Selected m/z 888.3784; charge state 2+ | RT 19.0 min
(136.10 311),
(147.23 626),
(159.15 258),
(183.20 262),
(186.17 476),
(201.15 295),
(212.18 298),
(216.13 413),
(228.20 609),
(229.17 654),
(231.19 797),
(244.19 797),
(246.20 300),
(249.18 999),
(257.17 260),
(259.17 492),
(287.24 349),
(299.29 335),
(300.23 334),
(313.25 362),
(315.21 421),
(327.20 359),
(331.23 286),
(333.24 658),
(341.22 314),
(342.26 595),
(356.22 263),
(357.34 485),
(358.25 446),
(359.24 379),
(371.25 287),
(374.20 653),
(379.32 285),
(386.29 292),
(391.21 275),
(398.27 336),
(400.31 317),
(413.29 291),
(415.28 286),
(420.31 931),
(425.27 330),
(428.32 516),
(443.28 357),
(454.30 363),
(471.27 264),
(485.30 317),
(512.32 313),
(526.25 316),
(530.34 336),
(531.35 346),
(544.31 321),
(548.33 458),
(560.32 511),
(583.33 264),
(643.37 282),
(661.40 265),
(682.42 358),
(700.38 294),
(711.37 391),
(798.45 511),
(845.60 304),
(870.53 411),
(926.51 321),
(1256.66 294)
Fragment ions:
  249.18 a2
  420.31 y3
  333.24 y2
  374.20 b3-H2O
  147.23 y1
  798.45 y6
  259.17 b2-H2O
  548.33 y4
  315.21 y2-H2O
  711.37 y5
  926.51 y7
  136.10 immonium Y
  1256.66 y10
  159.15 immonium W
Best match: EFDQDSQQSYQSWK
Est. probability: 0.99
Molecular formula: C77H106N20O29
Error: -0.7 ppm
Intensity explained: 28%
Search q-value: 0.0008
Precursor neutral mass: 1774.742 Da
Specificity: one end was not made by the enzyme
Order not fixed by the main ion series: E1-Q4, D5-Q7

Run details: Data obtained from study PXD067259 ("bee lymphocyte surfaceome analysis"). Material from Apis mellifera was analysed. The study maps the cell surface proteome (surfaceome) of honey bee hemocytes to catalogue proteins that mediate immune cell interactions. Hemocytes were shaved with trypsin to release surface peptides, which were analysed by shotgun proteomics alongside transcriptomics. The sample: material: hemocytes; extract: cell-surface tryptic shaving peptides. Proteins were cut into peptides with trypsin. These are HCD spectra acquired on Orbitrap Exploris 240. Fragment m/z values are accurate only to about 0.5.